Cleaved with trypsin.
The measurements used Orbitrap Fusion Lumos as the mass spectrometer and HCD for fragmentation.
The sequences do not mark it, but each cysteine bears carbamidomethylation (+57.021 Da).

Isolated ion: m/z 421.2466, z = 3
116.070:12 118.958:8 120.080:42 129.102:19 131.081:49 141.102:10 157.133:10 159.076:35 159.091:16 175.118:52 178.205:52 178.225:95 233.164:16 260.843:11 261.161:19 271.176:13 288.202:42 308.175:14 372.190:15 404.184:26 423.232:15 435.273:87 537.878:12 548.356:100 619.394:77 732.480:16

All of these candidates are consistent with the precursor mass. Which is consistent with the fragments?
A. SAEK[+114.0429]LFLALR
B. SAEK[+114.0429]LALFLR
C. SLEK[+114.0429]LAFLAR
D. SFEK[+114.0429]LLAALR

The answer is B.

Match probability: 0.99
Peak assignments:
120.080,imm F
131.081,a2
159.076,b2
175.118,y1
233.164,int. LF-CO
261.161,int. LF
271.176,y2-NH3
288.202,y2
372.190,int. EK[+114.0429]
435.273,y3
548.356,y4
619.394,y5
732.480,y6